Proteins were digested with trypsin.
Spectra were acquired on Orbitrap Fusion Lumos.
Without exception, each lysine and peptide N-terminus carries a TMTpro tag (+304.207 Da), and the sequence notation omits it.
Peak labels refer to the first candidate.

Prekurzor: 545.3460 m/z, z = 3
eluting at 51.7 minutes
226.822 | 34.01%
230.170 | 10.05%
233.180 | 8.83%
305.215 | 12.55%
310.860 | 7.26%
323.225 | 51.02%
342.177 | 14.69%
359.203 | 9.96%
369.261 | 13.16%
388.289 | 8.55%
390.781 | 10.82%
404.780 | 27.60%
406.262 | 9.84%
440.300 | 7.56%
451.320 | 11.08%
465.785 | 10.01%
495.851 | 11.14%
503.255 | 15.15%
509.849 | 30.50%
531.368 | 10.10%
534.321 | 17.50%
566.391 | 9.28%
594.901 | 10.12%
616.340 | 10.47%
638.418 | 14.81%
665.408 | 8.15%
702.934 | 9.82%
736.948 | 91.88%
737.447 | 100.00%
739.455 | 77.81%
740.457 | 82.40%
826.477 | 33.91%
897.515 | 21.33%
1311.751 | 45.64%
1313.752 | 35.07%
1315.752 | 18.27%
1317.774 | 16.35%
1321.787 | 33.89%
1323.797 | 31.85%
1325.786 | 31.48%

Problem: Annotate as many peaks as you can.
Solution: 359.203 = y3 +PSR, 503.255 = y5 +GS, 616.340 = y6 +L, 826.477 = y8 +PL, 897.515 = y9 +A, 369.261 = b1^2+ +K, 404.780 = b2^2+ +A, 509.849 = b4^2+ +PL, 566.391 = b5^2+ +L, 594.901 = b6^2+ +G, 638.418 = b7^2+ +S, 342.177 = y3-NH3, 305.215 = tag ion

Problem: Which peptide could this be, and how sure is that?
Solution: KAPLLGSPSR
Probability correct: 0.99